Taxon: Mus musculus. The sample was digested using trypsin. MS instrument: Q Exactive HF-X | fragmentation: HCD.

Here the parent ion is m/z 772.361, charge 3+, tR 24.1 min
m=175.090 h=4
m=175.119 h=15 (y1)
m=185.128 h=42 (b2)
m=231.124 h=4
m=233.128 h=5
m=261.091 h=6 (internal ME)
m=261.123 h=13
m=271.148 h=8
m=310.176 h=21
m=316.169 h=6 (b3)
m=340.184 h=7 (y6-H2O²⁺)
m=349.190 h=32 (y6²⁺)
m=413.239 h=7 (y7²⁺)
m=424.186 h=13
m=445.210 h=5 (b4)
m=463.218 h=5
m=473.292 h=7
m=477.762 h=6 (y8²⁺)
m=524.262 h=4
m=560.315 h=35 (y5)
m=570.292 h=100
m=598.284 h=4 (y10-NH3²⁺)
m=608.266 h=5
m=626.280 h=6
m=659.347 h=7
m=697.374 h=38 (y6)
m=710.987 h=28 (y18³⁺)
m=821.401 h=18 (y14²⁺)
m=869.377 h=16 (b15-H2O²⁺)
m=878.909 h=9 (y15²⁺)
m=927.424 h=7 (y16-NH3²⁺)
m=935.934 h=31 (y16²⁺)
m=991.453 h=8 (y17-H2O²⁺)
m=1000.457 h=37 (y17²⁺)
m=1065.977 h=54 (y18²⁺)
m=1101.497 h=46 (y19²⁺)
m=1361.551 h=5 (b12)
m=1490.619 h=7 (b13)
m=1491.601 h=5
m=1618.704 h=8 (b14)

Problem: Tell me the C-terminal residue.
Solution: R (arginine).

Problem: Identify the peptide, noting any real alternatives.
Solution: IAMENDDGRTEEEKHSAVQR (confidence 0.99)